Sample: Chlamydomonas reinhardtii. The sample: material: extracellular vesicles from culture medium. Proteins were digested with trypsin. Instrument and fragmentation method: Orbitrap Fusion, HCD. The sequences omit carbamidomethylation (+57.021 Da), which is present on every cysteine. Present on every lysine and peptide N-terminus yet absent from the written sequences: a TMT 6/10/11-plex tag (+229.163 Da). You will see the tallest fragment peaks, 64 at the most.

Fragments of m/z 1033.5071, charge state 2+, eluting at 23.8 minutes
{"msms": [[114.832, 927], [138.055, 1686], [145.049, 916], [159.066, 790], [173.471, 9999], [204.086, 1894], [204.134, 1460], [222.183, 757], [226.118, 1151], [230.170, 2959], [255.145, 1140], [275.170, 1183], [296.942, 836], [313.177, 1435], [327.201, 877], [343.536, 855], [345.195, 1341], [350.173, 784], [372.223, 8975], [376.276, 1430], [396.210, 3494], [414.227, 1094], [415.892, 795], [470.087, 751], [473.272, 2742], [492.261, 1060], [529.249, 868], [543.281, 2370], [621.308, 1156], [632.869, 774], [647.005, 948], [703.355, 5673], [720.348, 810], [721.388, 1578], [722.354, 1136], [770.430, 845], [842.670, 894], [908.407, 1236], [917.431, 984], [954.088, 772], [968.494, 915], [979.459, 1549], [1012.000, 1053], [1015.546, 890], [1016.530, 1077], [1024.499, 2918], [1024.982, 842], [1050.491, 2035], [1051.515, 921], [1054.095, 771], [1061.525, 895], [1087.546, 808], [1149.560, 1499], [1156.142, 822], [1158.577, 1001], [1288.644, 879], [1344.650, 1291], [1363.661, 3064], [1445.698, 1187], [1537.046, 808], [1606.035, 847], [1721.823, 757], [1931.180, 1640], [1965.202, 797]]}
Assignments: 230.170 = whole tag, 255.145 = y2-NH3, 345.195 = b1, 492.261 = b2, 621.308 = b3, 703.355 = y7, 722.354 = b4, 908.407 = b6, 979.459 = b7, 1016.530 = y10, 1024.499 = precursor-H2O^2, 1024.982 = precursor-NH3^2, 1050.491 = b8, 1087.546 = y11, 1149.560 = b9, 1158.577 = y12, 1344.650 = y14, 1363.661 = b11, 1445.698 = y15, 1721.823 = y17
Best hit: DFETGEAAVVDTGMAAPR, 0.99
Formula: C85[13C]4H141N22[15N]O31S
Intensity explained: 34%
Bond coverage: 9 of 17
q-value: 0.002
Protein: Amine oxidase (CHLRE_13g572750v5, A0A2K3CZT6)
Protein positions: 825-842
Precursor neutral mass: 2065.000 Da